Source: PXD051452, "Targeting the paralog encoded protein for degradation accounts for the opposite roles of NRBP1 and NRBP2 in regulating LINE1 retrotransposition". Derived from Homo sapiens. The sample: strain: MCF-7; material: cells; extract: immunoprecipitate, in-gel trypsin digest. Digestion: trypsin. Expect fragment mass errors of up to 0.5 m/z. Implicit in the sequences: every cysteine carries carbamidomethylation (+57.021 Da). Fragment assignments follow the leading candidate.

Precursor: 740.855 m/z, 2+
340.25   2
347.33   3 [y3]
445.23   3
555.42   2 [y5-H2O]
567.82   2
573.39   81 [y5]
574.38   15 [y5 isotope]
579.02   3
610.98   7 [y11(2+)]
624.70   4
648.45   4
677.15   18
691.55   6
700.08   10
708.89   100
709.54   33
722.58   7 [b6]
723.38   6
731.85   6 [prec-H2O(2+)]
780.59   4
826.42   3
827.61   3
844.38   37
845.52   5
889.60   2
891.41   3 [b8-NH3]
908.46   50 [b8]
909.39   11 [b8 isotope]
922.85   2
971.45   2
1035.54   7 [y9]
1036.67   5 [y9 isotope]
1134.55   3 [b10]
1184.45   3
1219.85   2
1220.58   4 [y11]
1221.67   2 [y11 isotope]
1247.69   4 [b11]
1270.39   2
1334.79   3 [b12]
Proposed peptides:
#1 IM(+15.99)GKM(+15.99)EADPELSK (0.99)
Modifications: oxidation on M2 and oxidation on M5; Calculated mass: 1479.6949 Da; Share of listed intensity explained: 46%; Backbone bonds with an ion: 7 of 12; Taxon: Homo sapiens; Observed mass: 1479.695 Da